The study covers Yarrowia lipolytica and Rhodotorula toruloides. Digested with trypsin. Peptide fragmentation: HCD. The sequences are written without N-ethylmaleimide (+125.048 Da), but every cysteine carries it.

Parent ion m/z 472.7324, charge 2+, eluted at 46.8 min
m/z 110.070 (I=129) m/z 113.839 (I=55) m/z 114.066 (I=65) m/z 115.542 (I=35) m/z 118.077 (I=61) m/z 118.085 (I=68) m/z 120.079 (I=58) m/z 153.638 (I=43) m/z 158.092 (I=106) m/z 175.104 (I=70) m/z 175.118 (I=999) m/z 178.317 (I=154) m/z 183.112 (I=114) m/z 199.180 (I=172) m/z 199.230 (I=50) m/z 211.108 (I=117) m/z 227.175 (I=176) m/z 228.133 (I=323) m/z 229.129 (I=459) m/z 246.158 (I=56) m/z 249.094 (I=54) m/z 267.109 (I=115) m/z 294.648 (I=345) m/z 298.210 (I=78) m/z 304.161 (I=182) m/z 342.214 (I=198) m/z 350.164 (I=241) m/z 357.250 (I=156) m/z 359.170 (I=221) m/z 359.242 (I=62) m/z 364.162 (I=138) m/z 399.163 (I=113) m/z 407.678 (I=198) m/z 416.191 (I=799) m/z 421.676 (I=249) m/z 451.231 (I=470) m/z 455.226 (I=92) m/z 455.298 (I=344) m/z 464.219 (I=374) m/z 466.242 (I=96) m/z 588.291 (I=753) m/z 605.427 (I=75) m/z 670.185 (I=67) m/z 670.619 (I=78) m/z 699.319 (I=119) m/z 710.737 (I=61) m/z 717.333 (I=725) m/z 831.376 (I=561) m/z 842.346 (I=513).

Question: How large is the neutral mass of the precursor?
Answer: 943.450 Da, from (m/z − 1.00728) × 2.

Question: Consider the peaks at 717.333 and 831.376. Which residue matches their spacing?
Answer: It works out to 114.043, which fits asparagine (N) (residue mass 114.043).

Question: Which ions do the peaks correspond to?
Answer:
110.070 → immonium H
120.079 → immonium F
158.092 → y1-NH3
175.118 → y1
211.108 → b2-NH3
228.133 → b2
267.109 → internal-EH
294.648 → y4(2+)
304.161 → y2
350.164 → y5-H2O(2+)
359.170 → y5(2+)
407.678 → y6-NH3(2+)
416.191 → y6(2+)
451.231 → y3
464.219 → parent-NH3(2+)
588.291 → y4
699.319 → y5-H2O
717.333 → y5
831.376 → y6

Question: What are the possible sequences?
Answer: LNEHFER (confidence 99%)

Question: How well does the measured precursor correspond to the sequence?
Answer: Error -1.0 ppm vs. calculated m/z 472.7329.